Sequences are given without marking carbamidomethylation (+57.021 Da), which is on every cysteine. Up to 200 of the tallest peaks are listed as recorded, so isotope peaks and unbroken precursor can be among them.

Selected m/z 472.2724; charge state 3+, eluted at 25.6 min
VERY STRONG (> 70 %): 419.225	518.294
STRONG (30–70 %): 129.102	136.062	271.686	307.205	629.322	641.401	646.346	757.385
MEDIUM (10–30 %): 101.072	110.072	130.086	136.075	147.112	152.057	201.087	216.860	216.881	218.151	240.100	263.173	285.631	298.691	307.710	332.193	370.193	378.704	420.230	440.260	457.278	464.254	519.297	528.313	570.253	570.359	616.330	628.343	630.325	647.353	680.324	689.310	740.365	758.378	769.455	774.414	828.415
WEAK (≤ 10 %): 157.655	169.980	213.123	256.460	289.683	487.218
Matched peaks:
  147.112 y1 +K
  218.151 y2 +A
  332.193 y3 +N
  419.225 y4 +S
  518.294 y5 +V
  646.346 y6 +Q
  774.414 y7 +Q
  129.102 b2^2+ +KK
  457.278 b4 +AE
  570.359 b5 +I
  641.401 b6 +A
  769.455 b7 +Q
  130.086 y1-NH3
  628.343 y6-H2O
  629.322 y6-NH3
  757.385 y7-NH3
  378.704 y7-H2O^2+
  828.415 y8-NH3
  440.260 b8-H2O^2+
  201.087 internal AE
  101.072 Q immonium
  420.230 y4 isotope
  519.297 y5 isotope
  630.325 y6-NH3 isotope
  647.353 y6 isotope
First choice: KKAEIAQQVSNAK 99%
Formula: C60H107N19O20 | Precursor mass error: +1.0 ppm | Share of listed intensity explained: 62% | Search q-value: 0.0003 | From protein: Immunogenic 23 kDa lipoprotein PG3 (PBR_1942, D8DWB4) | Organism: Segatella baroniae | Observed mass: 1413.795 Da | Residues the ladder does not order: A3-E4

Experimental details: In terms of species, the sample is from Segatella baroniae B14. Conditions of this sample: strain: B14; material: cells; medium: M2-B. The proteins underwent trypsin digestion. Setup: Q Exactive HF, HCD.